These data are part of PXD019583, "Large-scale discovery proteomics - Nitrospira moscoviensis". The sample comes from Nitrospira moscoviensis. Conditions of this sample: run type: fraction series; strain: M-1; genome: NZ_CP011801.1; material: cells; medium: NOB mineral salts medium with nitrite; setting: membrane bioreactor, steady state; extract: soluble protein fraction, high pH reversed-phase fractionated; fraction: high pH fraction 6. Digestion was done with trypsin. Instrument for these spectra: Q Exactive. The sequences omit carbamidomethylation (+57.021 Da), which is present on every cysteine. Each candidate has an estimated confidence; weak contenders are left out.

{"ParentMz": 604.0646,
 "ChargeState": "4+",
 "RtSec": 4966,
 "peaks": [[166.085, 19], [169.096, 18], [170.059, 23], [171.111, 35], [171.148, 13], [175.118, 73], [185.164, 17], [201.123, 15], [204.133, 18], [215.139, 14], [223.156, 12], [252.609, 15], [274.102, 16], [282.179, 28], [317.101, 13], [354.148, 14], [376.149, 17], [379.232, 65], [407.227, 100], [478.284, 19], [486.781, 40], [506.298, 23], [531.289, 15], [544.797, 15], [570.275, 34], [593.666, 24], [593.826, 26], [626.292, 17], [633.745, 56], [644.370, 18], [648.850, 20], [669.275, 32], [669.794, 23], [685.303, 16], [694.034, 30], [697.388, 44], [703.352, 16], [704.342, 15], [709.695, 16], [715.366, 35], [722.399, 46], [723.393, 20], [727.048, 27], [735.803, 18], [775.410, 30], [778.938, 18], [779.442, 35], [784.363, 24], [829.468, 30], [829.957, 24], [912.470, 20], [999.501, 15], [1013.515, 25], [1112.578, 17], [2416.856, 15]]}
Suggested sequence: GIVM(+15.99)SDHTLGSIVDQSIAELRR - probable
Mods: oxidation on M4
Chemical formula: C101H173N31O35S
Monoisotopic mass: 2412.2431 Da
Mass error: -5.7 ppm
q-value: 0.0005
Taxon: Nitrospira moscoviensis
Stretches of unproven order: G1-I2, M4-H7, G10-I12, V13-D14, Q15-S16, I17-R21
Ions assigned:
mz,ion
171.111,b2+
175.118,y1+
379.232,y6++
486.781,y8++
593.826,y10++
715.366,y19+++
722.399,y13++
778.938,y14++
829.468,y15++